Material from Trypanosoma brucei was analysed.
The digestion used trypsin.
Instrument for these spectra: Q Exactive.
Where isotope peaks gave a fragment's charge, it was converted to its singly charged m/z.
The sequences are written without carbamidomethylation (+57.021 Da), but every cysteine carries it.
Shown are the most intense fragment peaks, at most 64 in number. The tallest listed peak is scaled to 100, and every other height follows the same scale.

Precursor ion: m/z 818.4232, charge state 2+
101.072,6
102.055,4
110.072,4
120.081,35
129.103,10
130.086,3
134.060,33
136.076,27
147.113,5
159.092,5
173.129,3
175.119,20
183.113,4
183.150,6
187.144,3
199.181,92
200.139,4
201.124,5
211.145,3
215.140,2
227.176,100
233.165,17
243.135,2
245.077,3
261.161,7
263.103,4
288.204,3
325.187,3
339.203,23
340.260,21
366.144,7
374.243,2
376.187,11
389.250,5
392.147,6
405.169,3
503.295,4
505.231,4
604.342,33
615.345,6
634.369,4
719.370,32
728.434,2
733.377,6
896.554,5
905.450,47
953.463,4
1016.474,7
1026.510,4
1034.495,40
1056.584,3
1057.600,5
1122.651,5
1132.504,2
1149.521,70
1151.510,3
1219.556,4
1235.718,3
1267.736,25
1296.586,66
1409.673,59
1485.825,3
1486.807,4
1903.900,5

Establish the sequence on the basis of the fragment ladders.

The precursor is at m/z 818.4232, its charge is 2+, and its neutral mass is 1634.832 Da.

y-ion ladder, read starting at the C-terminus, from H2O plus a proton (19.018):
y1 175.119: +156.101 = R
y2 288.204: +113.085 = L/I
y3 389.250: +101.046 = T
y4 503.295: +114.045 = N
y5 604.342: +101.047 = T
y6 719.370: +115.028 = D
y7 905.450: +186.080 = W
y8 1034.495: +129.045 = E
y9 1149.521: +115.026 = D
y10 1296.586: +147.065 = F
y11 1409.673: +113.087 = L/I
Subtracting the last y ion from MH+: 226.17 = tentatively L/I + L/I

Stepping through the b ions from the N-terminus, beginning from a proton (1.007):
b2 227.176: +226.169 = tentatively L/I + L/I
b3 340.260: +113.084 = L/I

What the steps support is <gap 226.169>LFDEWDTNTLR; they leave the rest open. L = Leu or Ile.

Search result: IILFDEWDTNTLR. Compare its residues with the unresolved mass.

The gap of 226.169 is II, calculated 226.168.
Its calculated mass is 1634.830 Da, and the precursor gives 1634.832.

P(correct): 99%
Assignments: {"y1 +R": 175.12, "y2 +L": 288.20, "y3 +T": 389.25, "y4 +N": 503.30, "y5 +T": 604.34, "y6 +D": 719.37, "y7 +W": 905.45, "y8 +E": 1034.50, "y9 +D": 1149.52, "y10 +F": 1296.59, "y11 +L": 1409.67, "b2 +II": 227.18, "b3 +L": 340.26, "y8-H2O": 1016.47, "a2": 199.18, "internal TL-CO": 187.14, "internal TL": 215.14, "internal LF-CO": 233.17, "internal DE": 245.08, "internal LF": 261.16, "internal FD": 263.10, "internal ILF": 374.24, "internal LFD": 376.19, "internal FDE": 392.15, "internal LFDE": 505.23, "immonium E": 102.06, "immonium F": 120.08, "immonium W": 159.09}